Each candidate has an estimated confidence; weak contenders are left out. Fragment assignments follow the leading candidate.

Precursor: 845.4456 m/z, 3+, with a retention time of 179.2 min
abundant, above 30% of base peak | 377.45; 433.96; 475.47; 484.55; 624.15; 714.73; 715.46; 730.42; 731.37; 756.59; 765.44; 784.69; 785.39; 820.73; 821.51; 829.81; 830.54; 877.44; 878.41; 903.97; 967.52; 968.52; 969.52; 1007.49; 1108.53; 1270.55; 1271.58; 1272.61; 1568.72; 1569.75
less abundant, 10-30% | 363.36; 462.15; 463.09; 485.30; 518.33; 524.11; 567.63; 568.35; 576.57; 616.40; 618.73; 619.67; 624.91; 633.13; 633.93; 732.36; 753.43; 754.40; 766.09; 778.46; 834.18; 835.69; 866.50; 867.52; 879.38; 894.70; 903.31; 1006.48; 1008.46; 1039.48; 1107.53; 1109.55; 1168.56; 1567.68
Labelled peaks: 518.33 is y4, 730.42 is y6, 877.44 is y7, 1006.48 is y8, 1107.53 is y9, 1270.55 is y10, 1567.68 is y13, 784.69 is y13^2+, 616.40 is b3, 753.43 is b4, 377.45 is b4^2+, 866.50 is b5, 433.96 is b5^2+, 967.52 is b6, 484.55 is b6^2+, 576.57 is b8^2+, 714.73 is b10^2+, 829.81 is b12^2+, 903.31 is b13^2+, 633.13 is b9^2+ or y5
Best candidate: [TMT6plex]-LLC[Carbamidomethyl]HLTPSIYTEFPDETLR
ID confidence: 99%
PTMs: a TMT 6/10/11-plex tag on the N-terminus and carbamidomethylation on C3 | Elemental formula: C112[13C]4H181N26[15N]O34S | Error: +2.4 ppm | Share of listed intensity explained: 37% | Bond coverage: 11 of 18 | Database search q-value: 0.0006 | Taxon: Homo sapiens

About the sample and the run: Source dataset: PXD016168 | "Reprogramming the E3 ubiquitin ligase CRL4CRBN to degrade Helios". This sample is of Homo sapiens origin. The study develops small-molecule molecular glues that reprogram the CRL4-CRBN E3 ligase to degrade the Treg transcription factor Helios. Global proteomics in Jurkat cells treated with DMSO (triplicate) or 1 µM of compound ALV1 or ALV2 for 4 hours assesses degradation selectivity, with all conditions multiplexed in one TMT 11-plex pool analysed as 24 fractions. Recorded for this sample: run type: fraction series; strain: Jurkat; material: cells; health: T-cell acute lymphoblastic leukemia cell line; time: 4 hours; tmt channels: vehicle (DMSO) x3, ALV1 1 µM, ALV2 1 µM; fraction: 2. The enzyme used for digestion was trypsin. Spectra from Orbitrap Fusion Lumos, fragmentation method CID. The fragment scans are low resolution (about ±0.5 m/z).